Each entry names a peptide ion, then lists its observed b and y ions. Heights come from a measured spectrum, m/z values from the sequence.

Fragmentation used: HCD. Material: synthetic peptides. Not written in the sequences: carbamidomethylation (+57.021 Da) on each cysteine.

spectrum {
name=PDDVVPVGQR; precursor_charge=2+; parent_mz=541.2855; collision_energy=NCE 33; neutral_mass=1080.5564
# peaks
984.511:18 = y9
869.484:18 = y8
754.457:9 = y7
655.389:29 = y6
623.304:1 = b6
556.320:100 = y5
526.251:10 = b5
459.267:2 = y4
427.182:42 = b4
360.199:3 = y3
328.114:41 = b3
303.178:1 = y2
278.664:1 = y5(2+)
213.087:12 = b2
175.119:7 = y1
}

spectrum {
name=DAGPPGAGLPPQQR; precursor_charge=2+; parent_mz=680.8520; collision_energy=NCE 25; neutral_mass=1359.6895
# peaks
1186.585:1 = b13
1174.633:1 = y12
1117.611:1 = y11
1058.526:1 = b12
1020.559:24 = y10
923.506:7 = y9
866.484:6 = y8
833.415:2 = b10
795.447:29 = y7
738.426:5 = y6
736.362:42 = b9
625.342:100 = y5
623.278:5 = b8
587.820:36 = y12(2+)
566.257:12 = b7
559.309:76 = y11(2+)
528.289:4 = y4
510.783:2 = y10(2+)
495.220:4 = b6
438.198:5 = b5
341.146:8 = b4
303.178:2 = y2
244.093:2 = b3
175.119:2 = y1
}

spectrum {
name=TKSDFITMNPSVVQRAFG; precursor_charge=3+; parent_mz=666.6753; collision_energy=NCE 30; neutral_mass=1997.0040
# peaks
1074.569:12 = y10
1038.492:28 = b9
960.526:74 = y9
924.450:22 = b8
888.459:15 = b16(2+)
863.473:45 = y8
793.409:29 = b7
776.441:73 = y7
692.361:30 = b6
677.373:100 = y6
578.305:41 = y5
480.767:66 = y9(2+)
450.246:13 = y4
432.209:6 = b4
397.208:5 = b7(2+)
339.190:7 = y6(2+)
230.150:15 = b2
223.108:14 = y2
}

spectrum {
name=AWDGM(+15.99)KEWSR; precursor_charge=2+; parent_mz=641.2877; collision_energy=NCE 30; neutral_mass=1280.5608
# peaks
1024.452:100 = y8
909.425:53 = y7
852.403:11 = y6
834.345:6 = b7
705.368:49 = y5
605.769:57 = y9(2+)
577.273:50 = y4
512.729:72 = y8(2+)
455.216:74 = y7(2+)
448.230:52 = y3
430.172:10 = b4
426.705:3 = y6(2+)
373.151:29 = b3
262.151:27 = y2
258.124:76 = b2
175.119:42 = y1
}

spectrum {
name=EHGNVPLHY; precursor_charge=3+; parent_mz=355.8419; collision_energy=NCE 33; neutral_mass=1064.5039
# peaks
438.173:37 = b4
432.224:18 = y3
324.130:41 = b3
319.140:100 = y2
267.109:58 = b2
265.142:22 = y4(2+)
182.081:50 = y1
}

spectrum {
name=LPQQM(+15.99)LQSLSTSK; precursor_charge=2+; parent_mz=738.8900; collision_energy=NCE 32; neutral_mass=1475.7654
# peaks
1363.689:1 = y12
1266.636:9 = y11
1142.587:1 = b10
1138.577:14 = y10
1055.555:2 = b9
1010.519:12 = y9
942.471:5 = b8
863.483:16 = y8
855.439:5 = b7
750.399:16 = y7
727.381:4 = b6
682.348:100 = y12(2+)
633.822:5 = y11(2+)
622.341:27 = y6
614.297:11 = b5
569.792:2 = y10(2+)
535.309:8 = y5
505.763:1 = y9(2+)
467.261:8 = b4
422.225:28 = y4
339.203:7 = b3
335.193:18 = y3
234.145:23 = y2
211.144:12 = b2
147.113:11 = y1
}